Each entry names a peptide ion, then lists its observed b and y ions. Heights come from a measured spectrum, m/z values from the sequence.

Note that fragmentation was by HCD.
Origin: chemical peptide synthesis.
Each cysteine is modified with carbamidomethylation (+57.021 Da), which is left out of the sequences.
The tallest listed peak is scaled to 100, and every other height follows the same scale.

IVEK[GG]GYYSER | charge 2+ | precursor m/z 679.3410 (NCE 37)
m/z: 175.1190 Int.: 18 y1+
m/z: 213.1598 Int.: 18 b2+
m/z: 304.1616 Int.: 3 y2+
m/z: 342.2024 Int.: 2 b3+
m/z: 391.1936 Int.: 14 y3+
m/z: 508.7434 Int.: 4 y7++
m/z: 554.2569 Int.: 23 y4+
m/z: 717.3203 Int.: 16 y5+
m/z: 774.3417 Int.: 100 y6+
m/z: 1016.4796 Int.: 35 y7+
m/z: 1145.5222 Int.: 61 y8+
m/z: 1244.5906 Int.: 13 y9+

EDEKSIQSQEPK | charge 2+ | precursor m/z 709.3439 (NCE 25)
m/z: 147.1128 Int.: 2 y1+
m/z: 244.1656 Int.: 72 y2+
m/z: 245.0768 Int.: 5 b2+
m/z: 373.2082 Int.: 6 y3+
m/z: 374.1194 Int.: 11 b3+
m/z: 501.2667 Int.: 4 y4+
m/z: 502.2144 Int.: 8 b4+
m/z: 522.7878 Int.: 22 y9++
m/z: 587.3091 Int.: 100 y10++
m/z: 588.2988 Int.: 24 y5+
m/z: 589.2464 Int.: 8 b5+
m/z: 644.8226 Int.: 18 y11++
m/z: 702.3304 Int.: 9 b6+
m/z: 716.3574 Int.: 34 y6+
m/z: 829.4414 Int.: 21 y7+
m/z: 830.3890 Int.: 8 b7+
m/z: 916.4734 Int.: 72 y8+
m/z: 1044.5684 Int.: 10 y9+
m/z: 1045.4796 Int.: 5 b9+
m/z: 1173.6110 Int.: 2 y10+
m/z: 1174.5222 Int.: 34 b10+

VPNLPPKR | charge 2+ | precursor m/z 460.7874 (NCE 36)
m/z: 175.1190 Int.: 24 y1+
m/z: 197.1284 Int.: 5 b2+
m/z: 249.1634 Int.: 8 y4++
m/z: 303.2139 Int.: 1 y2+
m/z: 311.1714 Int.: 9 b3+
m/z: 400.2667 Int.: 12 y3+
m/z: 411.2532 Int.: 23 y7++
m/z: 497.3195 Int.: 100 y4+
m/z: 610.4035 Int.: 25 y5+
m/z: 724.4464 Int.: 47 y6+
m/z: 821.4992 Int.: 11 y7+

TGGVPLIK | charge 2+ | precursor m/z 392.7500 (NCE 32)
m/z: 147.1128 Int.: 17 y1+
m/z: 159.0764 Int.: 33 b2+
m/z: 216.0979 Int.: 36 b3+
m/z: 235.6705 Int.: 4 y4++
m/z: 260.1969 Int.: 38 y2+
m/z: 315.1663 Int.: 4 b4+
m/z: 373.2809 Int.: 7 y3+
m/z: 412.2191 Int.: 2 b5+
m/z: 470.3337 Int.: 100 y4+
m/z: 569.4021 Int.: 4 y5+
m/z: 626.4236 Int.: 15 y6+
m/z: 683.4450 Int.: 32 y7+

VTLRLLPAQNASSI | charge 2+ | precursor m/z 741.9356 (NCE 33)
m/z: 132.1019 Int.: 6 y1+
m/z: 201.1234 Int.: 7 b2+
m/z: 219.1339 Int.: 18 y2+
m/z: 306.1660 Int.: 6 y3+
m/z: 397.2683 Int.: 4 b7++
m/z: 432.7869 Int.: 3 b8++
m/z: 470.3085 Int.: 9 b4+
m/z: 491.2460 Int.: 2 y5+
m/z: 496.8162 Int.: 9 b9++
m/z: 553.8376 Int.: 13 b10++
m/z: 583.3926 Int.: 11 b5+
m/z: 589.3562 Int.: 19 b11++
m/z: 696.4767 Int.: 100 b6+
m/z: 787.3945 Int.: 11 y8+
m/z: 793.5294 Int.: 2 b7+
m/z: 864.5665 Int.: 18 b8+
m/z: 992.6251 Int.: 21 b9+
m/z: 1106.6681 Int.: 7 b10+
m/z: 1177.7052 Int.: 8 b11+
m/z: 1264.7372 Int.: 5 b12+

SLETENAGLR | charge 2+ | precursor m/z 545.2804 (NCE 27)
m/z: 175.1190 Int.: 10 y1+
m/z: 201.1234 Int.: 100 b2+
m/z: 288.2030 Int.: 5 y2+
m/z: 330.1660 Int.: 20 b3+
m/z: 345.2245 Int.: 25 y3+
m/z: 380.7010 Int.: 2 y7++
m/z: 416.2616 Int.: 14 y4+
m/z: 431.2137 Int.: 6 b4+
m/z: 445.2223 Int.: 7 y8++
m/z: 501.7644 Int.: 3 y9++
m/z: 530.3045 Int.: 29 y5+
m/z: 560.2562 Int.: 1 b5+
m/z: 659.3471 Int.: 27 y6+
m/z: 745.3363 Int.: 1 b7+
m/z: 760.3948 Int.: 79 y7+
m/z: 889.4374 Int.: 95 y8+

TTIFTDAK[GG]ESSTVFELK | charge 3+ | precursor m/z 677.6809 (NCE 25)
m/z: 147.1128 Int.: 13 y1+
m/z: 203.1026 Int.: 38 b2+
m/z: 260.1969 Int.: 9 y2+
m/z: 316.1867 Int.: 9 b3+
m/z: 389.2395 Int.: 4 y3+
m/z: 463.2551 Int.: 6 b4+
m/z: 536.3079 Int.: 15 y4+
m/z: 635.3763 Int.: 9 y5+
m/z: 676.8564 Int.: 12 y11++
m/z: 734.3699 Int.: 15 y12++
m/z: 736.4240 Int.: 11 y6+
m/z: 784.8937 Int.: 40 y13++
m/z: 823.4560 Int.: 16 y7+
m/z: 858.4280 Int.: 100 y14++
m/z: 910.4880 Int.: 29 y8+
m/z: 914.9700 Int.: 94 y15++
m/z: 965.4938 Int.: 12 y16++
m/z: 1039.5306 Int.: 25 y9+
m/z: 1281.6685 Int.: 4 y10+
m/z: 1352.7056 Int.: 4 y11+

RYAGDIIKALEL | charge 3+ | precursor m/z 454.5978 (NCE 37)
m/z: 132.1019 Int.: 36 y1+
m/z: 261.1445 Int.: 1 y2+
m/z: 320.1717 Int.: 3 b2+
m/z: 391.2088 Int.: 3 b3+
m/z: 448.2303 Int.: 7 b4+
m/z: 494.7823 Int.: 12 b9++
m/z: 551.3244 Int.: 3 b10++
m/z: 563.2573 Int.: 100 b5+
m/z: 573.3607 Int.: 8 y5+
m/z: 676.3413 Int.: 36 b6+
m/z: 686.4447 Int.: 4 y6+
m/z: 789.4254 Int.: 42 b7+
m/z: 917.5203 Int.: 7 b8+

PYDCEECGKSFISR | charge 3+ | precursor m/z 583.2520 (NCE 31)
m/z: 175.1190 Int.: 7 y1+
m/z: 261.1234 Int.: 15 b2+
m/z: 262.1510 Int.: 10 y2+
m/z: 369.2189 Int.: 2 y6++
m/z: 375.2350 Int.: 9 y3+
m/z: 376.1503 Int.: 11 b3+
m/z: 397.7296 Int.: 2 y7++
m/z: 477.7449 Int.: 13 y8++
m/z: 522.3035 Int.: 14 y4+
m/z: 536.1810 Int.: 4 b4+
m/z: 542.2662 Int.: 8 y9++
m/z: 606.7875 Int.: 9 y10++
m/z: 609.3355 Int.: 49 y5+
m/z: 613.7263 Int.: 2 b10++
m/z: 665.2236 Int.: 6 b5+
m/z: 686.8029 Int.: 42 y11++
m/z: 737.4304 Int.: 6 y6+
m/z: 744.3163 Int.: 100 y12++
m/z: 794.2662 Int.: 6 b6+
m/z: 794.4519 Int.: 20 y7+
m/z: 825.8480 Int.: 84 y13++
m/z: 954.2968 Int.: 1 b7+
m/z: 954.4825 Int.: 17 y8+
m/z: 1011.3182 Int.: 1 b8+
m/z: 1083.5251 Int.: 10 y9+
m/z: 1212.5677 Int.: 5 y10+
m/z: 1372.5984 Int.: 1 y11+

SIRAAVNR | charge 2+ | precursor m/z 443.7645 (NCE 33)
m/z: 175.1190 Int.: 100 y1+
m/z: 201.1234 Int.: 15 b2+
m/z: 289.1619 Int.: 9 y2+
m/z: 343.7065 Int.: 6 y6++
m/z: 357.2245 Int.: 13 b3+
m/z: 428.2616 Int.: 8 b4+
m/z: 459.2674 Int.: 23 y4+
m/z: 499.2987 Int.: 18 b5+
m/z: 530.3045 Int.: 62 y5+
m/z: 598.3671 Int.: 26 b6+
m/z: 712.4100 Int.: 28 b7+